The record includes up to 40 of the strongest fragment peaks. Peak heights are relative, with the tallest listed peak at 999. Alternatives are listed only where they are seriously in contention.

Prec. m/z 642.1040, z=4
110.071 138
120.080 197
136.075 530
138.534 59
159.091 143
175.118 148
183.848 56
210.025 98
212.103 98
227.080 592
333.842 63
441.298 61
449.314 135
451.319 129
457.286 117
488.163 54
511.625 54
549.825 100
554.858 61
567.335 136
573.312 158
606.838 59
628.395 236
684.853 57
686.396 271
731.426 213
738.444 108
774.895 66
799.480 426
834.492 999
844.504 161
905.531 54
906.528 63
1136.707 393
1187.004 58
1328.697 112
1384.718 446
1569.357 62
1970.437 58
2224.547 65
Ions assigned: y(1) +R 175.118; y(5) 567.335; y(8) +PGL 834.492; y(9) +A 905.531; b(2) +[+304.2071]-MH 573.312; b(3) +I 686.396; b(4) +L 799.480; b(8)++ 606.838; b(10) +DG 1384.718; H immonium 110.071; Y immonium 136.075
Best match: [+304.2071]-MHILLANDDGYLAPGLAALHR
Reliability: 45%
Alternatives: [+304.2071]-MHILIANDDGYLAPGLAALHR (prob. 45%)

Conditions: The proteins had been digested by trypsin. Spectrometer: Orbitrap Exploris 480. Charge deconvolution was applied to those fragments whose charge was readable.